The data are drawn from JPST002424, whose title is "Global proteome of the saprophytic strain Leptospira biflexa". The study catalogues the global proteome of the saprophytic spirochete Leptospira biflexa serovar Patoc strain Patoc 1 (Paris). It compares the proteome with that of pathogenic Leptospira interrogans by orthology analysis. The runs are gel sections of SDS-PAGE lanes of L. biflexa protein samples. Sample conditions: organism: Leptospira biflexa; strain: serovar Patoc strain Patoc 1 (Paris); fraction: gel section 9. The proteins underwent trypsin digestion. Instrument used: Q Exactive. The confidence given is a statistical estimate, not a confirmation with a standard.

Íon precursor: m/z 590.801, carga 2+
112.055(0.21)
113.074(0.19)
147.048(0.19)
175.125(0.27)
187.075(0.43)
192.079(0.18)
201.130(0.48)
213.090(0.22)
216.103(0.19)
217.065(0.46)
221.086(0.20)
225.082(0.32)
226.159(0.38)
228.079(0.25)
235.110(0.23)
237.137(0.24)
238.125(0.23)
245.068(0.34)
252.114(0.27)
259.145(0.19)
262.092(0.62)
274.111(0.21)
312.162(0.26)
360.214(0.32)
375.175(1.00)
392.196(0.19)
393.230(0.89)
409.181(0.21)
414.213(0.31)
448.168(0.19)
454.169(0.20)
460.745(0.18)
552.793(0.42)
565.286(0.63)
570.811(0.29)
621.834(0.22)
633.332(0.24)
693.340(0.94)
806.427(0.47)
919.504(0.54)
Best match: M(+15.99)NLLQGDFAR - 99%
Mods: oxidation on M1; Calculated mass: 1179.5706 Da; Intensity explained: 41%; Neutral mass: 1179.587 Da
Fragment annotation:
175.125: y1
245.068: b2-NH3
262.092: b2
375.175: b3
393.230: y3
565.286: y5
693.340: y6
806.427: y7
919.504: y8